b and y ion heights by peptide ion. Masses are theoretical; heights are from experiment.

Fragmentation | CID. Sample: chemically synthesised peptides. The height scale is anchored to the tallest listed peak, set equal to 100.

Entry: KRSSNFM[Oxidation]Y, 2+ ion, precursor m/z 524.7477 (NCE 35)
182.0812	7	y1
285.2033	11	b2
329.1166	30	y2
360.6930	11	b6++
434.2107	100	b7++
459.2674	5	b4
476.1850	16	y3
573.3104	25	b5
720.3787	48	b6
764.2920	7	y6
867.4141	7	b7
920.3931	11	y7

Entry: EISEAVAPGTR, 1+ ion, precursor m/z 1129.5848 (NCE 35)
430.2408	29	y4
501.2780	12	y5
530.2457	3	b5
600.3464	9	y6
629.3141	4	b6
671.3835	100	y7
700.3512	4	b7
800.4261	7	y8
887.4581	8	y9
955.4731	5	b10
1000.5422	89	y10

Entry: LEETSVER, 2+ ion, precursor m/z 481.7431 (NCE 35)
175.1190	3	y1
243.1339	48	b2
304.1616	6	y2
360.6798	1	y6++
372.1765	10	b3
403.2299	6	y3
425.2010	1	y7++
473.2242	46	b4
490.2620	11	y4
560.2562	2	b5
591.3097	22	y5
720.3522	100	y6
788.3672	1	b7
849.3948	5	y7

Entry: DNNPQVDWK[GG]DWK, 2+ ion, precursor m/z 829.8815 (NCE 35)
333.1921	44	y2
344.1201	9	b3
441.1729	5	b4
448.2191	23	y3
545.7695	2	y7++
569.2314	7	b5
606.2756	2	b9++
609.7988	4	y8++
658.3251	100	y9++
668.2998	30	b6
690.3569	24	y4
715.3466	66	y10++
756.8287	4	b11++
772.3680	48	y11++
783.3268	17	b7
876.4363	52	y5
969.4061	11	b8
991.4632	93	y6
1090.5316	29	y7
1211.5439	10	b9
1218.5902	6	y8
1315.6429	66	y9
1326.5709	38	b10
1429.6859	1	y10
1512.6503	7	b11

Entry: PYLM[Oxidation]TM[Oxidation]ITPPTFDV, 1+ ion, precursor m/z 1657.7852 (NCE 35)
521.2429	7	b4
578.2820	5	y5
675.3348	100	y6
769.3259	9	b6
776.3825	9	y7
882.4100	21	b7
983.4576	67	b8
1036.5020	5	y9
1080.5104	6	b9
1177.5632	2	b10
1278.6108	12	b11
1397.6691	2	y12
1425.6793	32	b12
1540.7062	25	b13

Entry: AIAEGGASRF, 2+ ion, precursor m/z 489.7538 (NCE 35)
166.0863	21	y1
185.1284	27	b2
256.1656	16	b3
322.1874	14	y2
362.1747	3	y7++
385.2082	33	b4
397.6932	33	y8++
407.2143	40	b9++
409.2194	21	y3
442.2296	13	b5
454.2352	11	y9++
480.2565	100	y4
499.2511	3	b6
537.2780	25	y5
570.2882	12	b7
594.2994	68	y6
657.3203	5	b8
723.3420	33	y7
794.3792	78	y8
813.4213	27	b9

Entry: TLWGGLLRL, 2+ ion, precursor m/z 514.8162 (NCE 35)
215.1390	29	b2
288.2030	7	y2
401.2871	25	y3
407.7503	81	y7++
449.2689	45	b8++
458.2398	8	b4
464.2924	2	y8++
571.3926	13	y5
628.4141	45	y6
741.4294	4	b7
814.4934	100	y7
897.5305	3	b8

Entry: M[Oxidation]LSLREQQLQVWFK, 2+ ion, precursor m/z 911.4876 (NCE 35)
294.1812	18	y2
480.2605	55	y3
501.7555	9	b8++
579.3289	27	y4
622.3268	36	b10++
671.8610	36	b11++
707.3875	27	y5
746.3865	18	b6
764.9007	18	b12++
781.4279	18	y12++
820.4716	9	y6
838.4349	27	b13++
874.4451	18	b7
1076.5887	9	y8
1115.5878	36	b9
1243.6464	36	b10
1342.7147	100	b11
1528.7941	36	b12
1675.8624	9	b13

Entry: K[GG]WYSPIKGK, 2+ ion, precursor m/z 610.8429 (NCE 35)
204.1343	13	y2
271.6867	1	y5++
315.2027	4	y6++
332.2292	15	y3
340.1635	1	b4++
429.2245	36	b2
445.3133	4	y4
489.7740	5	y8++
509.2794	8	b7++
537.7902	5	b8++
542.3661	37	y5
592.2878	60	b3
629.3981	41	y6
679.3198	25	b4
776.3726	4	b5
792.4614	100	y7
889.4567	22	b6
978.5407	13	y8
1017.5516	21	b7
1074.5731	11	b8